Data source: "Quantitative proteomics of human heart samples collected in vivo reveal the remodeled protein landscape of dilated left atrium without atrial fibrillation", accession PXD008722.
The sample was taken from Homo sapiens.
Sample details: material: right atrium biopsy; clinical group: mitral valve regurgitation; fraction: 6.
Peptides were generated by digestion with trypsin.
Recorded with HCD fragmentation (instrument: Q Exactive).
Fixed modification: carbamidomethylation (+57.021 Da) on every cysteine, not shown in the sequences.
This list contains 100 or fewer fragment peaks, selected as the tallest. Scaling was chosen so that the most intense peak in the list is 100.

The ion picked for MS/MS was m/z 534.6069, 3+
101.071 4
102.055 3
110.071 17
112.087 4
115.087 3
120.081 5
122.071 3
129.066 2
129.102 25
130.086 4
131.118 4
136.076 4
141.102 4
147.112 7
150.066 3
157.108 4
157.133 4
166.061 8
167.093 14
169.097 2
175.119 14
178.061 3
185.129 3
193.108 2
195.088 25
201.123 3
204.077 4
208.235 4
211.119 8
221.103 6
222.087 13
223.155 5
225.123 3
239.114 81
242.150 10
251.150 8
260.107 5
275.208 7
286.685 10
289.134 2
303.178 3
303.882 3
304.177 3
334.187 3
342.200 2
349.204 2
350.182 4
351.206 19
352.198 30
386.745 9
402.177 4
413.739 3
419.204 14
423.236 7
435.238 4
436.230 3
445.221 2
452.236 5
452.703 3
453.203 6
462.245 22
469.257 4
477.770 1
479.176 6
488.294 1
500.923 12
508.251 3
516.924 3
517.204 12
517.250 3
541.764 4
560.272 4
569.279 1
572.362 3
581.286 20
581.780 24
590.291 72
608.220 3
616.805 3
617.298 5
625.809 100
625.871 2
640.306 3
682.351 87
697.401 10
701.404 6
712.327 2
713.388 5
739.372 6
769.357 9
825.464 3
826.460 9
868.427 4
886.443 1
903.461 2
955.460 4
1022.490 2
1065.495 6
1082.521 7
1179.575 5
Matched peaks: none made
ID: unidentified